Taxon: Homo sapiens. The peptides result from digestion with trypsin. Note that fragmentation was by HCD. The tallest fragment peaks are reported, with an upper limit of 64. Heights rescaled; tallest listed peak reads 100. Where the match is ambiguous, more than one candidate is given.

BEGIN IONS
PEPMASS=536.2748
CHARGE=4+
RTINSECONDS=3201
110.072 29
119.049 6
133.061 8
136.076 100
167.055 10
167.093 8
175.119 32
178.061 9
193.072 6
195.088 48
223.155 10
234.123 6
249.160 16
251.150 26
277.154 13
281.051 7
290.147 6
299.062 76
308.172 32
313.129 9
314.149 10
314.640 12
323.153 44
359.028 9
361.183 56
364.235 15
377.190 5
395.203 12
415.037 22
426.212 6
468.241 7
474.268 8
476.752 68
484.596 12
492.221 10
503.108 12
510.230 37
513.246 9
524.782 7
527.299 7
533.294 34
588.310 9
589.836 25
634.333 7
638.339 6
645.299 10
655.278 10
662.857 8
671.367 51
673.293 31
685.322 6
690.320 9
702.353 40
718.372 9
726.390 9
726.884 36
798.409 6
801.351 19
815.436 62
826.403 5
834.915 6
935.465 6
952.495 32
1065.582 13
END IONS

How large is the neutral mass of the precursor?
2141.070 Da [(m/z − 1.00728) × 4].

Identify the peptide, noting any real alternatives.
GHLSN[Deamidated]YQYLLHLNNLADR
Confidence in the match: very strong

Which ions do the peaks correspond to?
H immonium 110.072
Y immonium 136.076
a2 167.093
y1 175.119
b2 195.088
int HL-CO 223.155
int YL-CO 249.160
int HL 251.150
int YL 277.154
y2 290.147
b3 308.172
y3 361.183
int LLH 364.235
b4-H2O 377.190
b4 395.203
y8-NH3^2 468.241
y4 474.268
y8^2 476.752
b5-H2O 492.221
b5 510.230
y9-NH3^2 524.782
int YLLH 527.299
y9^2 533.294
y5 588.310
y10^2 589.836
a6 645.299
b6-H2O 655.278
y11-NH3^2 662.857
y11^2 671.367
b6 673.293
y6-NH3 685.322
y6 702.353
y12-H2O^2 726.390
y12-NH3^2 726.884
y7-NH3 798.409
b7 801.351
y7 815.436
b14-NH3^2 826.403
b14^2 834.915
y8-NH3 935.465
y8 952.495
y9 1065.582

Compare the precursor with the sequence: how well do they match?
The theoretical m/z is 536.2736, which gives an error of +2.2 ppm.

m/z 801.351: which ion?
The signal at m/z 801.351 corresponds to b7, namely the first 7 residues (GHLSNYQ), charge 1+.